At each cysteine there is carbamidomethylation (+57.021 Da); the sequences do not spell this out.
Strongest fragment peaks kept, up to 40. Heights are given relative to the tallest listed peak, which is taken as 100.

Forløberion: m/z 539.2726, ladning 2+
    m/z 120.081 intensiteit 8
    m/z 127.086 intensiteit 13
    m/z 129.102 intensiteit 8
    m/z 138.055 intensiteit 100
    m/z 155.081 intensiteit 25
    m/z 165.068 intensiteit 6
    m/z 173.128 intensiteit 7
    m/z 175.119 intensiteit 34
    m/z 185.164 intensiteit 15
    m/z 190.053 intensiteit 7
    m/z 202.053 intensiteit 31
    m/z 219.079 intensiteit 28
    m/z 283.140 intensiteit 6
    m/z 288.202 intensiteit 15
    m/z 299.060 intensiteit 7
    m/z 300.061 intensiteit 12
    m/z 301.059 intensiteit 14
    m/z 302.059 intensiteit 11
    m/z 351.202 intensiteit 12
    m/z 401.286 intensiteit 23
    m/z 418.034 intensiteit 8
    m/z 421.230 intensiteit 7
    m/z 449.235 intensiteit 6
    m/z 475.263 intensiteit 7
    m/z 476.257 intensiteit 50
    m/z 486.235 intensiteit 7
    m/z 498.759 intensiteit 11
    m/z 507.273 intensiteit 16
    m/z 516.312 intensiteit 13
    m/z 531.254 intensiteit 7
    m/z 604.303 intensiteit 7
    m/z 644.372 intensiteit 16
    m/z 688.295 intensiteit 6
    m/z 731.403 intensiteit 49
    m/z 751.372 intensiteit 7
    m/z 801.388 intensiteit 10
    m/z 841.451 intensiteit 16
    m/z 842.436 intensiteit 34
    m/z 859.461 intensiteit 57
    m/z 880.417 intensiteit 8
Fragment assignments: 155.081 (b2-CH4SO) | 175.119 (y1) | 219.079 (b2) | 283.140 (b3-CH4SO) | 288.202 (y2) | 401.286 (y3) | 421.230 (y7-H2O(2+)) | 507.273 (prec-CH4SO(2+)) | 516.312 (y4) | 644.372 (y5) | 731.403 (y6) | 841.451 (y7-H2O) | 842.436 (y7-NH3) | 859.461 (y7)
Candidate: AM(ox)QSQDIIR
How sure: high
Could also be: n/a
Elemental formula: C43H76N14O16S
Error: +2.0 ppm
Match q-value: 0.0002
Measured neutral mass: 1076.531 Da
Order taken from the database: A1-M2

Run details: Proteolytic enzyme: trypsin. Spectra from Q Exactive, fragmentation method HCD.